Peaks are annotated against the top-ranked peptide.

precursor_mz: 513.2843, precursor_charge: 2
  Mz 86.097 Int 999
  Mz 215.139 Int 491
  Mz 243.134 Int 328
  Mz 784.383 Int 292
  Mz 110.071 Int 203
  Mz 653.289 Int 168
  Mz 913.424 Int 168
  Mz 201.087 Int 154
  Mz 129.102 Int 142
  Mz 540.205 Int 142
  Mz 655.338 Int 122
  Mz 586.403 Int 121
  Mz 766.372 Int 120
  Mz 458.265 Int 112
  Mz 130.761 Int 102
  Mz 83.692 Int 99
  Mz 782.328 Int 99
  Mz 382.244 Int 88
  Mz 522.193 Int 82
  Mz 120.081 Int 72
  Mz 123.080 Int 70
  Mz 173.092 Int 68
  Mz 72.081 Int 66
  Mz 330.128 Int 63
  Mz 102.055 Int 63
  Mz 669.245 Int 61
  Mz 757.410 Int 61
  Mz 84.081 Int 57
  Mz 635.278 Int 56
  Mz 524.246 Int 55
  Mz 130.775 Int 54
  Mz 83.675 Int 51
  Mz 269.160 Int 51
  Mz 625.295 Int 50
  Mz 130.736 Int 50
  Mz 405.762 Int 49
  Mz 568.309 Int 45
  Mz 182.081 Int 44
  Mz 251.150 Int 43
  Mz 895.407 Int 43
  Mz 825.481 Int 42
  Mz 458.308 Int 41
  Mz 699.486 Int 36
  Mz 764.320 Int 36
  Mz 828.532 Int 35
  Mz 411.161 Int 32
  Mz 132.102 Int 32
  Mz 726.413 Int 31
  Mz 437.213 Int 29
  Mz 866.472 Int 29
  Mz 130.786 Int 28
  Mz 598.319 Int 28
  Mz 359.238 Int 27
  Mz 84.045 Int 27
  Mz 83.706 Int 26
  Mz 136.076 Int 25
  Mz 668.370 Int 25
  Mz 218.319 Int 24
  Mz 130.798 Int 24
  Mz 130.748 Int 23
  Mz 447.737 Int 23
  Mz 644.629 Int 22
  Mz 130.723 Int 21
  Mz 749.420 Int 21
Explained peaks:
m/z 132.102: y1 +I
m/z 269.160: y2 +H
m/z 382.244: y3 +I
m/z 598.319: y5 +SE
m/z 726.413: y6 +K
m/z 825.481: y7 +V
m/z 201.087: b2 +AE
m/z 757.410: b7
m/z 447.737: b8++ +H
m/z 251.150: y2-H2O
m/z 173.092: a2
m/z 72.081: imm. V
m/z 84.045: imm. E-H2O
m/z 84.081: imm. K-NH3
m/z 86.097: imm. L/I
m/z 102.055: imm. E
m/z 110.071: imm. H
Likeliest peptide: AEVKSEIHI - 99%
PTMs: none; Formula: C45H76N12O15; Mass error: -1.2 ppm; Explained intensity: 35%; Backbone bonds with an ion: 6 of 8; Protein match: BTB/POZ domain-containing protein 6 (BTBD6, Q96KE9); Position in protein: 174-182; Measured neutral mass: 1024.554 Da
Likely interfering peptide: IEESGEHII/2 at m/z 513.76, with b2 243.134, y5 568.309, y6 655.338, b7 782.328, y7 784.383, y8 913.424

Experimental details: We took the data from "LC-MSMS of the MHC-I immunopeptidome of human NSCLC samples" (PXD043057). Sample species: Homo sapiens. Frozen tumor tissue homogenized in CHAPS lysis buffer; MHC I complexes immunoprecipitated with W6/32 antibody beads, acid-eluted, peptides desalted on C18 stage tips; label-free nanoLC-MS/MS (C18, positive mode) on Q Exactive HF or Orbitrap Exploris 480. Sample details: material: lung tumor tissue; clinical group: non-small cell lung carcinoma; extract: MHC class I immunoprecipitation (W6/32), eluted peptides. These peptides were analyzed without prior protease digestion.